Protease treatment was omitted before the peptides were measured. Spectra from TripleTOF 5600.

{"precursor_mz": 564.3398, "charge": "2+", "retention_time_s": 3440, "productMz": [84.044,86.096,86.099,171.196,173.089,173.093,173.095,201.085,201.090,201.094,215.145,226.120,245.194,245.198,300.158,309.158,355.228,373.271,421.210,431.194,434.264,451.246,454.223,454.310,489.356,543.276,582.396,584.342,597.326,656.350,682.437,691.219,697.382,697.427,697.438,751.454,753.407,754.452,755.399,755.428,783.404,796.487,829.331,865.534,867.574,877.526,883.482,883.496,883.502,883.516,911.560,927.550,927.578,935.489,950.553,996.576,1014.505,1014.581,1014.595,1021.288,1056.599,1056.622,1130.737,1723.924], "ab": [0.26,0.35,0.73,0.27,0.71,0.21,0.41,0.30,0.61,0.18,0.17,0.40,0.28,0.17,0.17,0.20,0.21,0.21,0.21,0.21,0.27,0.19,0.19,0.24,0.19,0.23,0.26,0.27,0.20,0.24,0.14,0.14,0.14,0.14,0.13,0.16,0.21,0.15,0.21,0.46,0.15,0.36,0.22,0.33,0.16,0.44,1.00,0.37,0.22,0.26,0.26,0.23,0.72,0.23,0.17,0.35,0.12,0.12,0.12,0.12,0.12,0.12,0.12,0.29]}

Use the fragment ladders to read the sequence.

Charge 2+ and m/z 564.3398 put the neutral mass of the precursor at 1126.665 Da.

b series, reading in from the N-terminus, initial value a proton (1.007):
b2 201.085: +200.078 = a gap (could be A + E, or C + P, in either order)
b3 300.158: +99.073 = V
b5 543.276: +243.118 = a gap (could be D + K, or G + W, or R + S, in either order)
b6 656.350: +113.074 = L/I
b7 755.428: +99.078 = V
b8 883.482: +128.054 = Q
b9 996.576: +113.094 = L/I
Gap between the last b ion and the whole peptide (MH+, less water): 113.09 = L/I

Sequence with mass gaps: {200.078}V{243.118}LVQLL. Read L as L or I.

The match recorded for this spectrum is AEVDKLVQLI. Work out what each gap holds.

- AE: calculated 200.080, observed 200.078
- DK: calculated 243.122, observed 243.118
Whole peptide: calculated 1126.660 Da, measured 1126.665.

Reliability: 0.99
Matched peaks: 84.04 -> immonium E-H2O, 86.10 -> immonium L/I, 173.09 -> a2, 201.09 -> b2, 300.16 -> b3, 543.28 -> b5, 656.35 -> b6, 755.43 -> b7, 883.48 -> b8, 927.58 -> y8, 996.58 -> b9, 1056.62 -> y9